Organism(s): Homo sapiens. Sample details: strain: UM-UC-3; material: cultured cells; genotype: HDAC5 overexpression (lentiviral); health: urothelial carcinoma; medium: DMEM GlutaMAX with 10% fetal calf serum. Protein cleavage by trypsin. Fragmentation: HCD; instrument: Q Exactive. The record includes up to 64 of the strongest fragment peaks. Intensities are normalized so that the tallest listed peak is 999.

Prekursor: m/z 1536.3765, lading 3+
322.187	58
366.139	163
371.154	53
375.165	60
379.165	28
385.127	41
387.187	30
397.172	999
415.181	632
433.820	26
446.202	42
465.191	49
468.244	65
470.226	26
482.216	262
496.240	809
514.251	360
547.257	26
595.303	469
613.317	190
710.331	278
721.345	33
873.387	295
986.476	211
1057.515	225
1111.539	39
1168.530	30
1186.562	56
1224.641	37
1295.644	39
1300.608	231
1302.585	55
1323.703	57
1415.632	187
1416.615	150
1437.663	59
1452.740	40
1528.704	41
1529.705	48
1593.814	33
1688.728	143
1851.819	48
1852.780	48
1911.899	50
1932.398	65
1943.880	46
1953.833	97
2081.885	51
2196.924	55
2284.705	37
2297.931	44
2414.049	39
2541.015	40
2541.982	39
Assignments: 322.187 y2+ +FR, 482.216 y3+ +C(+57.02), 595.303 y4+ +I, 710.331 y5+ +D, 873.387 y6+ +Y, 986.476 y7+ +L, 1057.515 y8+ +A, 1186.562 y9+ +E, 1300.608 y10+ +N, 1415.632 y11+ +D, 1528.704 y12+ +I, 1688.728 y13+ +C(+57.02), 1851.819 y14+ +Y, 2081.885 y16+ +ET, 2196.924 y17+ +D, 2297.931 y18+ +T, 2541.015 y20+ +EN, 465.191 y3-NH3+, 1168.530 y9-H2O+, 375.165 int. PYN, 446.202 int. PYNA, 1529.705 y12+ isotope
Putative peptide: VSDTVVEPYNATLSIHQLVENTDETYC(+57.02)IDNEALYDIC(+57.02)FR [high]
Chemical formula: C200H304N50O71S2; Error: -1.7 ppm; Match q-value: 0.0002; Taxon: Homo sapiens; Observed mass: 4606.108 Da; Residues whose order the peaks leave open: V1-V19, E20-N21, E24-T25, F38-R39